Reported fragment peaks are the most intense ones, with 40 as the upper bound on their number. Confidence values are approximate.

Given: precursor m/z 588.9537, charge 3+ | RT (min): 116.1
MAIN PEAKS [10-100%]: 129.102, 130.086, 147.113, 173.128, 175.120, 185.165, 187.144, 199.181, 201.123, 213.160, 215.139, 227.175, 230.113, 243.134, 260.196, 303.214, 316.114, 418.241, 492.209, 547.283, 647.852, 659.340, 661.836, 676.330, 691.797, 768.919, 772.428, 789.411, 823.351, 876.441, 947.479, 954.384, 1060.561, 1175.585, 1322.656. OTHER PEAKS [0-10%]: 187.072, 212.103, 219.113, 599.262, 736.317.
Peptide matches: {"ILGVGEELMSHYTC(cam)R": "near certain, 99%"}
Bonds covered: 7 of 14 | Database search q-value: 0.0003 | From protein: Kinetochore-associated protein rod-1 (rod-1, Q20849) | Residues: 967-981 | Residues the ladder does not order: G3-V4, G5-L8, Y12-C14
Assignments: 175.120 y1; 199.181 a2; 227.175 b2; 316.114 GEE internal; 599.262 y4; 691.797 y11(2+); 736.317 y5; 823.351 y6; 954.384 y7
Likely interfering peptide: VLTQFDIASLEEDRK/3 at m/z 588.65, with 147.113 y1; 213.160 b2; 303.214 y2; 418.241 y3; 547.283 y4; 676.330 y5; 789.411 y6; 876.441 y7; 947.479 y8; 1060.561 y9; 1175.585 y10; 1322.656 y11

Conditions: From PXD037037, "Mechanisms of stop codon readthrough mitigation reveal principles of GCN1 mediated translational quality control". Species listed for the study: Caenorhabditis elegans and Homo sapiens. For digestion, trypsin was used. MS2 spectra: HCD, acquired on Q Exactive HF.